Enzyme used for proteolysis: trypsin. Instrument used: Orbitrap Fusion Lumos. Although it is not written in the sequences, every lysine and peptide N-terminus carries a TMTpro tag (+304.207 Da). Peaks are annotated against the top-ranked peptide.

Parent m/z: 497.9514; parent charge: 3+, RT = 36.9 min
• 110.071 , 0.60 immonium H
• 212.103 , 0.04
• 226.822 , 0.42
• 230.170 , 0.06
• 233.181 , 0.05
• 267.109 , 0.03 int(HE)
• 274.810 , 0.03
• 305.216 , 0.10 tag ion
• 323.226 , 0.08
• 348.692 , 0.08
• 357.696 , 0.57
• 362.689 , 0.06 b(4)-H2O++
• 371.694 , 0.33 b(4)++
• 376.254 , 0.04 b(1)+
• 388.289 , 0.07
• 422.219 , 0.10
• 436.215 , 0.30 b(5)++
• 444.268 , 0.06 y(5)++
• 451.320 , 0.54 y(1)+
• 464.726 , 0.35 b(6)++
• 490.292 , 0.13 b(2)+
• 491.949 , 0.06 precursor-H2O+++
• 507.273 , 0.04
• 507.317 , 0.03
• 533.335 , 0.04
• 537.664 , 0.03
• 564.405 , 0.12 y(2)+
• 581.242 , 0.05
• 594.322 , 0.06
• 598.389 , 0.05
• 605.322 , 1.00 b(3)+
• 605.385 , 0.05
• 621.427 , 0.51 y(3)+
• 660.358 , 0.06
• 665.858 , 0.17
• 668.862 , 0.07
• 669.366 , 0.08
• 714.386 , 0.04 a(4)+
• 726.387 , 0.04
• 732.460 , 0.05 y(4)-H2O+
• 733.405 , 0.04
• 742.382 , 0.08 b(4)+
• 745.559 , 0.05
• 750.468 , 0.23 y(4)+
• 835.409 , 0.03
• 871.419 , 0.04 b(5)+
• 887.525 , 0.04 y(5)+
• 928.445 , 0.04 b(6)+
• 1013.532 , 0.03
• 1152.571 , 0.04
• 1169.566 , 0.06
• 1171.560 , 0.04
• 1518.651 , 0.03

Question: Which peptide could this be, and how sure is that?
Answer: ANDHEGLK
Confidence in the match: high

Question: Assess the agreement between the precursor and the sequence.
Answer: Theory gives m/z 497.9519; the error is then -1.0 ppm.

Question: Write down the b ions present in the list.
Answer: b1, b2, b3, b4, b5 and b6.